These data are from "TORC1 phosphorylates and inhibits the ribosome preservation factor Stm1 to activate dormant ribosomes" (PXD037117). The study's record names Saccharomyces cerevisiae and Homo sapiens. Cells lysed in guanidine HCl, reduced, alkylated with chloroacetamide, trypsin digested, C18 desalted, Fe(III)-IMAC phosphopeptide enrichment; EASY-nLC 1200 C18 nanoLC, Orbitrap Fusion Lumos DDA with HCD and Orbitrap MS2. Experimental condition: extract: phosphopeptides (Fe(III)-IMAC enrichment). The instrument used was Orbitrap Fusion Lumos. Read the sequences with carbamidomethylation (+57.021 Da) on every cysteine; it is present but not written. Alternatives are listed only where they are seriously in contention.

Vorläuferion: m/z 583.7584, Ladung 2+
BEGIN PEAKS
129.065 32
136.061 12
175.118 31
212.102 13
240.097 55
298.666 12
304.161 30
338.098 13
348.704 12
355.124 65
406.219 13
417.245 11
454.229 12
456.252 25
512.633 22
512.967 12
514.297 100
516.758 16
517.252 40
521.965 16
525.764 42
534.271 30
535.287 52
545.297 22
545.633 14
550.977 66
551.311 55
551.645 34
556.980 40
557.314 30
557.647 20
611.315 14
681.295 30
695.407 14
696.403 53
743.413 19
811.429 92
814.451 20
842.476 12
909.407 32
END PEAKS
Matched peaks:
175.118,y1
240.097,b2-H2O
304.161,y2
348.704,y6-H3PO4 2+
355.124,b3-H2O
406.219,y7-H3PO4 2+
417.245,y3
514.297,y4
681.295,y5
696.403,y6-H3PO4
811.429,y7-H3PO4
909.407,y7
Shortlist:
* EQDLS[Phospho]PIER [almost certain]
Molecular formula: C45H76N13O21P; Theoretical neutral mass: 1165.5016 Da; Order not fixed by the main ion series: E1-Q2, D3-L4